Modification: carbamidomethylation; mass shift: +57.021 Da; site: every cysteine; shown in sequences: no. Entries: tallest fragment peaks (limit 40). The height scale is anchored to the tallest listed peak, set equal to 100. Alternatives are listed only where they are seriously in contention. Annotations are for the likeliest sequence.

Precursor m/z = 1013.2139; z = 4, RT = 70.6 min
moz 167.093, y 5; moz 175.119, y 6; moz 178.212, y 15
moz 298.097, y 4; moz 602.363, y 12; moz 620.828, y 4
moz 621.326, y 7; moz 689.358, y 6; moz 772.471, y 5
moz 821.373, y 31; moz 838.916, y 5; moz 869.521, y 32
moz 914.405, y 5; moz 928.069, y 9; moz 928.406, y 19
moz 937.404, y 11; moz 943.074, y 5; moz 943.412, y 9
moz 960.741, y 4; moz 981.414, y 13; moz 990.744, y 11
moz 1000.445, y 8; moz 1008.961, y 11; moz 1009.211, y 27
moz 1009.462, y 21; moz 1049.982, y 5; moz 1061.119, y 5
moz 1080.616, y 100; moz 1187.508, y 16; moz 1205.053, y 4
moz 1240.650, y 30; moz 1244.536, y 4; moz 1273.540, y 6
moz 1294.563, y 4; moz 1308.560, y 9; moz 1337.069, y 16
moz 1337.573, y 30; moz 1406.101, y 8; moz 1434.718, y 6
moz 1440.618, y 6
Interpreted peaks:
  175.119 y1 +R
  602.363 y6
  772.471 y8 +GI
  869.521 y9 +P
  1080.616 y11 +PN
  1240.650 y12 +C
  620.828 y12^2+
  689.358 y13^2+ +H
  1434.718 y14 +G
  838.916 y17^2+ +NGA
  1205.053 y24^2+
  821.373 b14^2+
  914.405 b16^2+ +GE
  1000.445 b18^2+ +TA
  1049.982 b19^2+ +V
  1187.508 b21^2+ +CD
  1244.536 b22^2+ +N
  1308.560 b24^2+ +GA
  1337.069 b25^2+ +G
  937.404 b26^3+ +H
  990.744 b27^3+ +C
  1061.119 b29^3+ +PN
  1008.961 parent-NH3^4+
  298.097 internal HC
  621.326 y12^2+ isotope
  1009.211 parent-NH3^4+ isotope
  1009.462 parent-NH3^4+ 2nd isotope
  1337.573 b25^2+ isotope
Assignment: GSPVRQCRPNGMWDGETAVCDNGAGHCPNPGISLGAVR [90%]
Modifications: only the fixed ones | Mass error: +0.1 ppm | Bonds covered: 14 of 37 | Source protein: Complement C2 (EGK_14737, A0A8J8XKY4) | Species: Macaca mulatta | Order not shown by the fragments: G1-D14, G15-E16, T17-A18, C20-D21, G23-A24, P28-N29, G31-I32, S33-V37

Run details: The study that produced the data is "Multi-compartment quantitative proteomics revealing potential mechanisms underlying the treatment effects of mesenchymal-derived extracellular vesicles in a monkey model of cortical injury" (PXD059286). This one is from Macaca mulatta. Experimental condition: material: depleted plasma; health: cortical injury of primary motor cortex; time: 14 days after injury (before second infusion). The proteins underwent trypsin digestion. Peptides were fragmented with HCD and the spectra were recorded on Orbitrap Fusion Lumos.